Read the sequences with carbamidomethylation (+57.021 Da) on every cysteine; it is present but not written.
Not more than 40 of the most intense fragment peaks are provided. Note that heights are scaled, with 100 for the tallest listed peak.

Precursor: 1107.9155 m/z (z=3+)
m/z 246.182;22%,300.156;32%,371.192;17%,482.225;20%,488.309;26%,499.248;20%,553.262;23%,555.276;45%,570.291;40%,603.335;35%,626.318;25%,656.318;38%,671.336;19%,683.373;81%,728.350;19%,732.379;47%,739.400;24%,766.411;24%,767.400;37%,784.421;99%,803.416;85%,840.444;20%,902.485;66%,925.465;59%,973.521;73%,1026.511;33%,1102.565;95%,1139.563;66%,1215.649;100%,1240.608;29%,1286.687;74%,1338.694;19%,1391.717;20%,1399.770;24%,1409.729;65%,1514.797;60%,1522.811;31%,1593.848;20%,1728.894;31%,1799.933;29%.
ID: QAALDAITPAGTLDALADVDLAIEAVAEDLEVK
Reliability: almost certain
Other candidates: none in contention
Mass error: +0.2 ppm
Matched intensity: 80%
Cleavages seen: 20 of 32
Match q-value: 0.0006
Neutral mass: 3320.725 Da
Annotated peaks: 246.18 y2, 300.16 internal ALD, 371.19 internal AALD, 482.23 b5-NH3, 488.31 y4, 499.25 b5, 553.26 b6-NH3, 555.28 internal PAGTLD, 570.29 b6, 603.34 y5, 683.37 b7, 732.38 y6, 766.41 b8-H2O, 767.40 b8-NH3, 784.42 b8, 803.42 y7, 902.49 y8, 973.52 y9, 1102.57 y10, 1215.65 y11, 1286.69 y12, 1338.69 b14, 1391.72 b15-H2O, 1399.77 y13, 1409.73 b15, 1514.80 y14, 1522.81 b16, 1593.85 b17, 1728.89 y16, 1799.93 y17

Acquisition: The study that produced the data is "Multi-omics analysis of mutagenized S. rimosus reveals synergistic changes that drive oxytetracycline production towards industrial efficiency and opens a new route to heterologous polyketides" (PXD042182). Biological source: Streptomyces rimosus subsp. rimosus. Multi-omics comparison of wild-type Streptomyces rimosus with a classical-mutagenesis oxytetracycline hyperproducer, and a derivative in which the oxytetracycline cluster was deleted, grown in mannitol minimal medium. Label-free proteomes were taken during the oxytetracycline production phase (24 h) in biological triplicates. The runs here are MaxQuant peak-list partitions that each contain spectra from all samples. Conditions of this sample: material: cells. For digestion, trypsin was used. Instrument used: Q Exactive HF. Multiply charged fragments may be listed at their singly charged m/z, since the data were charge-deconvoluted.